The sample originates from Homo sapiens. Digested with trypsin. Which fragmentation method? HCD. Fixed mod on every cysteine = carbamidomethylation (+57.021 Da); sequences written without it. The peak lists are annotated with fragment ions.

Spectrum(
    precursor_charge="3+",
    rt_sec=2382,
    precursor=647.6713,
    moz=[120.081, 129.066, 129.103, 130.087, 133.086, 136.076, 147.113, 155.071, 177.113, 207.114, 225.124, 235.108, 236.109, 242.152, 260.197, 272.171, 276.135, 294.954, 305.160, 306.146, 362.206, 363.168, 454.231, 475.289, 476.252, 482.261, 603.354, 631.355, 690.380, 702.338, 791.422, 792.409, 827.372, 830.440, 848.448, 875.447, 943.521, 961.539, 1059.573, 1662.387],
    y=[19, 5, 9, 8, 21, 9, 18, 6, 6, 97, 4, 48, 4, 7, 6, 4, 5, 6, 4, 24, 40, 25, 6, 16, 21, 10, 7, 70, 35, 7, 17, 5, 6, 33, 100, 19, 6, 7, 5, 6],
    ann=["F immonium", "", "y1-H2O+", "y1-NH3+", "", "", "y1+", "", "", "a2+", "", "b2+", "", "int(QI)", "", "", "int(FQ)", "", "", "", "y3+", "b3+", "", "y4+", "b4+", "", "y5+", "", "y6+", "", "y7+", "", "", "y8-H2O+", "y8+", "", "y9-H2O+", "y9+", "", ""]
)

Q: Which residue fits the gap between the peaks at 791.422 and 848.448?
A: Gap 57.026: glycine (G), residue mass 57.021.

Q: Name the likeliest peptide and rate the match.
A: SFQIQTSTSLGTSQISQK, probability 0.99

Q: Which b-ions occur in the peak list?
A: b2, b3 and b4.

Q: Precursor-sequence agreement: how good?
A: Since the calculated m/z is 647.6690, the error works out to +3.6 ppm.